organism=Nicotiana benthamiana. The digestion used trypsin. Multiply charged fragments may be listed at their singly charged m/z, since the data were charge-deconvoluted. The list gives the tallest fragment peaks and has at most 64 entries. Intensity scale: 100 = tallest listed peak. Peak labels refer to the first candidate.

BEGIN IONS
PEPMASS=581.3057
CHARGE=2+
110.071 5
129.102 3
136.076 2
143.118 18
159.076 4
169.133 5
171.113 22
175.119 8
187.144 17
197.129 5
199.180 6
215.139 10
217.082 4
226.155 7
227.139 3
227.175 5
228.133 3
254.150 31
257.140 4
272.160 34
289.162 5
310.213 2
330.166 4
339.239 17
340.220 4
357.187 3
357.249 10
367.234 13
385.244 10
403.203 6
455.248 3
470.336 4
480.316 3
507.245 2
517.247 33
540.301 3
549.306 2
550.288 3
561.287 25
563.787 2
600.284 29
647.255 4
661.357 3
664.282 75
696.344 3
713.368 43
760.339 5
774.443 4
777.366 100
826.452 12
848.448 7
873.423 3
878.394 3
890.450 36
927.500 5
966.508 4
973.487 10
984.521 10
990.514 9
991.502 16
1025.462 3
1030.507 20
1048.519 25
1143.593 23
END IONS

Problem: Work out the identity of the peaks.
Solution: 175.119 (y1 +R) | 289.162 (y2 +N) | 403.203 (y3 +N) | 517.247 (y4 +N) | 664.282 (y5 +M[Oxidation]) | 777.366 (y6 +L) | 890.450 (y7 +L) | 991.502 (y8 +T) | 1048.519 (y9 +G) | 171.113 (b2 +LG) | 272.160 (b3 +T) | 385.244 (b4 +L) | 600.284 (y5-CH4SO) | 647.255 (y5-NH3) | 713.368 (y6-CH4SO) | 760.339 (y6-NH3) | 826.452 (y7-CH4SO) | 873.423 (y7-NH3) | 927.500 (y8-CH4SO) | 973.487 (y8-H2O) | 984.521 (y9-CH4SO) | 1030.507 (y9-H2O) | 254.150 (b3-H2O) | 367.234 (b4-H2O) | 480.316 (b5-H2O) | 143.118 (a2) | 357.249 (a4) | 549.306 (p-CH4SO^2) | 159.076 (internal GT) | 187.144 (internal TL-CO) | 197.129 (internal TL-H2O) | 199.180 (internal LL-CO) | 215.139 (internal TL) | 227.175 (internal LL)

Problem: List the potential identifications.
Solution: LGTLLM[Oxidation]NNNR
Probability correct: 0.99

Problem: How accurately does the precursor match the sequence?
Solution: That is an error of -0.3 ppm, since the calculated m/z is 581.3059.

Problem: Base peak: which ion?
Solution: The peak at m/z 777.366 is y6: the last 6 residues (LMNNNR), charge 1+.